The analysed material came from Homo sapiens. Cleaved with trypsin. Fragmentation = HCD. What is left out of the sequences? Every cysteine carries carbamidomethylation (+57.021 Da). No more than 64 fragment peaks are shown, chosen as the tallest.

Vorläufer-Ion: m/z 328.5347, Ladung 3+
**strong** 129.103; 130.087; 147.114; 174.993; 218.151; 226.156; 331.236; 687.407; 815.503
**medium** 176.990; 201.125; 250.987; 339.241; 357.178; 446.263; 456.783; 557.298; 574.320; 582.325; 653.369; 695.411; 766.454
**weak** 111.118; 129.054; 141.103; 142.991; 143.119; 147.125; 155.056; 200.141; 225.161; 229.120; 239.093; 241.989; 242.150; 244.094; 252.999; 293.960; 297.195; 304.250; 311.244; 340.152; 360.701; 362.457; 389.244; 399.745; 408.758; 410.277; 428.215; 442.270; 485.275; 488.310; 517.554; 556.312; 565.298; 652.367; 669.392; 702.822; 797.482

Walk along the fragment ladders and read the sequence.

The neutral mass of the precursor (m/z 328.5347, 3+) is 982.582 Da.

y series read C-terminus first; origin at water plus a proton (19.018):
y1 147.114: +128.096 = K
y2 218.151: +71.037 = A
y3 331.236: +113.085 = L/I
y4 446.263: +115.027 = D
y5 574.320: +128.057 = Q
y6 687.407: +113.087 = L/I
y7 815.503: +128.096 = K
Final y -> MH+: 168.09 = a mass that would fit A + P

The b ions, taken from the N-terminus, build up from a proton (1.007):
b? 297.195: +296.188 = a gap, not read here
b? 410.277: +113.082 = L/I
b? 653.369: +243.092 = a mass that would fit D + Q, or E + N, or G + W
b? 766.454: +113.085 = L/I
Spacing between the final b ion and MH+ minus water: 199.12 = a mass that would fit A + K

Sequence with mass gaps: <gap 168.09>KLQDLAK. L = Leu or Ile.

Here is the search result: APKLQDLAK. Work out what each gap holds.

168.09 = AP (calculated 168.090)
Whole peptide: calculated 982.581 Da, measured 982.582.

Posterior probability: 0.99
Assignments:
129.10 → y1-18
130.09 → y1-17
141.10 → a2
147.11 → y1
200.14 → y2-18
201.13 → y2-17
218.15 → y2
226.16 → PK internal
229.12 → DL internal
242.15 → LQ internal
244.09 → QD internal
297.20 → b3
331.24 → y3
339.24 → PKL internal
357.18 → LQD internal
399.75 → y7-17^2+
410.28 → b4
428.22 → QDLA internal
446.26 → y4
456.78 → y8^2+
485.28 → KLQD internal
556.31 → y5-18
557.30 → y5-17
574.32 → y5
582.33 → PKLQD internal
653.37 → b6
669.39 → y6-18
687.41 → y6
695.41 → PKLQDL internal
766.45 → b7
815.50 → y7